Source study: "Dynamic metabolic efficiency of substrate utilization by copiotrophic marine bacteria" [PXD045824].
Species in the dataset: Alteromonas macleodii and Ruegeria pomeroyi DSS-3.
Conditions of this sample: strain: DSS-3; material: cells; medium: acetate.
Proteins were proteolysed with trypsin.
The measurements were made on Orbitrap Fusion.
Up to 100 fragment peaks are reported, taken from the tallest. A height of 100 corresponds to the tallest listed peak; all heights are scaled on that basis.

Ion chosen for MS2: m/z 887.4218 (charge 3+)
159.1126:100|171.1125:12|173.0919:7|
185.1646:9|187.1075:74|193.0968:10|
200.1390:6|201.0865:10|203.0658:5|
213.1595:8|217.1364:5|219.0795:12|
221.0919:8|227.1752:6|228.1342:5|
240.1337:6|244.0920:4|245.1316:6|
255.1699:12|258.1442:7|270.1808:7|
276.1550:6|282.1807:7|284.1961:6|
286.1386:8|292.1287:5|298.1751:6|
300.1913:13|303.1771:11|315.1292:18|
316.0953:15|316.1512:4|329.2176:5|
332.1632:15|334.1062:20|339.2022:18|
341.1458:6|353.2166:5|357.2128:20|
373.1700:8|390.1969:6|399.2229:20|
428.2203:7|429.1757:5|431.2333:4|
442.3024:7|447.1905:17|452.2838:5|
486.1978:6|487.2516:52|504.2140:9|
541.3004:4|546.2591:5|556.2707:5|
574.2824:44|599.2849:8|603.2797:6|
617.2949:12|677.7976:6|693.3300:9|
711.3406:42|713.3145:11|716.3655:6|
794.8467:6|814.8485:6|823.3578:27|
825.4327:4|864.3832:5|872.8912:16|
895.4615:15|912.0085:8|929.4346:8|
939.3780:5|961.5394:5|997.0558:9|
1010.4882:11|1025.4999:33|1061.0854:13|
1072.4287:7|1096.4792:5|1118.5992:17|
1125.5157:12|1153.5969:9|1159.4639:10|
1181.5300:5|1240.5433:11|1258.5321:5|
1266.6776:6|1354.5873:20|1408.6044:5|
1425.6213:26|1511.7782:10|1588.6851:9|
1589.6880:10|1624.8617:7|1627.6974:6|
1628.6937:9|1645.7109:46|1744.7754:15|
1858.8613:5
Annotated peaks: a2 at 159.1126, internal LG at 171.1125, internal VL-CO at 185.1646, b2 at 187.1075, internal GY-CO at 193.0968, internal DS at 203.0658, internal VL at 213.1595, internal ML-CO at 217.1364, internal SM at 219.0795, internal GY at 221.0919, internal NE at 244.0920, internal ML at 245.1316, y2-H2O at 258.1442, internal VLG at 270.1808, y2 at 276.1550, b3-H2O at 282.1807, internal LGL at 284.1961, internal GLD at 286.1386, internal GYA at 292.1287, b3 at 300.1913, internal DSM-H2O at 316.0953, internal LDS at 316.1512, a4 at 329.2176, internal SML at 332.1632, internal DSM at 334.1062, b4-H2O at 339.2022, internal PNE at 341.1458, b4 at 357.2128, y3-NH3 at 373.1700, y3 at 390.1969, internal LGLD at 399.2229, internal SMLV at 431.2333, internal LDSM at 447.1905, b5-H2O at 452.2838, y4 at 487.2516, y5-H2O at 556.2707, y5 at 574.2824, y12++ at 677.7976, y6-H2O at 693.3300, y6 at 711.3406, y13++ at 713.3145, y14++ at 794.8467, y15-NH3++ at 814.8485, y15++ at 823.3578, y16-NH3++ at 864.3832, y16++ at 872.8912, y8 at 895.4615, y17++ at 929.4346, y9 at 1010.4882, y10 at 1125.5157, y11 at 1240.5433, y12 at 1354.5873, y13-NH3 at 1408.6044, y13 at 1425.6213, y14 at 1588.6851, y14 13C at 1589.6880, y15-H2O at 1627.6974, y15-NH3 at 1628.6937, y15 at 1645.7109, y16 at 1744.7754
Interpretation: SVLGLDSMLVGYANDDDAIHSPNEK [0.99]
Mods: none
Elemental formula: C113H178N30O42S
Mass error: +0.0 ppm
Explained intensity: 73%
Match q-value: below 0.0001
Source protein: Peptidase, M20/M25/M40 family (SPO2597, Q5LQ96)
Position in protein: 416-440
Organism: Ruegeria pomeroyi
Residues the ladder does not order: S1-V2, L5-M8, A18-I19, E24-K25